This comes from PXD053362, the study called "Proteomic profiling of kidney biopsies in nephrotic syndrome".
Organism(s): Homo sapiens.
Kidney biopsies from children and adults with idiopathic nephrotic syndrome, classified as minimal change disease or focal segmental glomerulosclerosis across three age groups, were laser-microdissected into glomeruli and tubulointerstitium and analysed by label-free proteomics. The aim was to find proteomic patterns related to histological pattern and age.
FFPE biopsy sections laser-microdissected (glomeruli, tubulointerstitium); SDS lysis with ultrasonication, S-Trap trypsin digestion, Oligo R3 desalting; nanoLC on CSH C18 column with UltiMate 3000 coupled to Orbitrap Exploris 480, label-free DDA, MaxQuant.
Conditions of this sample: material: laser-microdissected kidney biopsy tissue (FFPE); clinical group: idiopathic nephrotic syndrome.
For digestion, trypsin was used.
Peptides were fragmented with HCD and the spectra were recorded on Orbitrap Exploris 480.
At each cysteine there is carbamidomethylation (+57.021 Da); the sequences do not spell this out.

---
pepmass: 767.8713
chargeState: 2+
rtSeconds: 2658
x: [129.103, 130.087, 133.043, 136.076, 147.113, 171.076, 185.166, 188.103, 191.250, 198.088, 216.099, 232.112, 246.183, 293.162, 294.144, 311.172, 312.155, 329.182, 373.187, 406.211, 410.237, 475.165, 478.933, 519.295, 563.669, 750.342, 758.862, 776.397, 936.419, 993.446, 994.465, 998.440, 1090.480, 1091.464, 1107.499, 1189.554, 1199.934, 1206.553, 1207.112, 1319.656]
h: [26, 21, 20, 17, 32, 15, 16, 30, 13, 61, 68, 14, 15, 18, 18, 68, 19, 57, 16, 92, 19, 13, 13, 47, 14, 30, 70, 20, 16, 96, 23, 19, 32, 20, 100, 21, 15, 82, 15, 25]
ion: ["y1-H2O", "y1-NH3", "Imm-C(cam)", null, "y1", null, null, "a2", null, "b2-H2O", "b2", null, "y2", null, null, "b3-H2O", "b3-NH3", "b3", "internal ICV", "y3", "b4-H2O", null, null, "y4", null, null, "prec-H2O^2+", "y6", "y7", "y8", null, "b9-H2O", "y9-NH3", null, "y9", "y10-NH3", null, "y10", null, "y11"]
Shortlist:
1) QSIVNGCQEICVK: 0.99
Mods: only the fixed ones | Precursor mass error: +0.1 ppm | Cleavages seen: 10 of 12 | Protein: 3-ketoacyl-CoA thiolase, mitochondrial (ACAA2, P42765) | Protein positions: 97-109 | Protein's organism: Homo sapiens | Precursor neutral mass: 1533.728 Da | Order taken from the database: Q1-S2, Q8-E9